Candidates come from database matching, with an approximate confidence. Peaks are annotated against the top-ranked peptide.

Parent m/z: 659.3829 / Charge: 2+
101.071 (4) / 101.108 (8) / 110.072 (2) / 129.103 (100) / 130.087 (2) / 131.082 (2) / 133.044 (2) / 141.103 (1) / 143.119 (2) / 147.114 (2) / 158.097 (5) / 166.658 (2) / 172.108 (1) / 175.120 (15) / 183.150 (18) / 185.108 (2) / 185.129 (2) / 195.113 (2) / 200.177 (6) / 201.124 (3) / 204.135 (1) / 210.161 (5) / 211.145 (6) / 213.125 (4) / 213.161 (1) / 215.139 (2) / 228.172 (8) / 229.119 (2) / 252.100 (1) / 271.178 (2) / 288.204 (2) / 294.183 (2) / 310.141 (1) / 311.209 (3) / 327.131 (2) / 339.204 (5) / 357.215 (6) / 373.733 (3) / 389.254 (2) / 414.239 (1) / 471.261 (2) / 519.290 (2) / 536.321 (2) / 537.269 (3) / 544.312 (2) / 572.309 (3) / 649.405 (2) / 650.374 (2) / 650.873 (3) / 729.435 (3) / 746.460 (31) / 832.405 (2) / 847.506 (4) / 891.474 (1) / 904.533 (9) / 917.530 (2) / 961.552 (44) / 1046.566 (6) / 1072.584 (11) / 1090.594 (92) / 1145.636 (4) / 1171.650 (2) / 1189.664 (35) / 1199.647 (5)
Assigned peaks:
- y1+, 175.120
- y2+, 288.204
- y3+, 389.254
- y4+, 536.321
- y5+, 649.405
- y6+, 746.460
- y6++, 373.733
- y7+, 847.506
- y8+, 904.533
- y9+, 961.552
- y10+, 1090.594
- y11+, 1189.664
- b2+, 228.172
- b3+, 357.215
- b4+, 414.239
- b5+, 471.261
- b6+, 572.309
- y2-NH3+, 271.178
- y4-NH3+, 519.290
- y6-NH3+, 729.435
- y10-H2O+, 1072.584
- y11-H2O+, 1171.650
- b2-H2O+, 210.161
- b2-NH3+, 211.145
- b3-H2O+, 339.204
- a1+, 101.108
- a2+, 200.177
- a6+, 544.312
- prec-H2O++, 650.374
- prec-NH3++, 650.873
- internal-VE-CO, 201.124
- internal-TL, 215.139
- internal-VE, 229.119
Possible sequences: {"KVEGGTPLFTLR": "firm"}
Precursor mass error: +4.6 ppm; Intensity explained: 64%; Backbone bonds with an ion: 11 of 11; Source protein: Dihydrolipoyllysine-residue succinyltransferase component of 2-oxoglutarate dehydrogenase complex, mitochondrial (DLST, P36957); Measured neutral mass: 1316.751 Da

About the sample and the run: The sample analysed here came from Homo sapiens. Experimental condition: clinical group: histologically normal; time: adult; material: heart; extract: basic reversed-phase peptide fractionation; method: basic reversed-phase fractionation, LTQ Orbitrap Velos; fraction: 19. These are HCD spectra.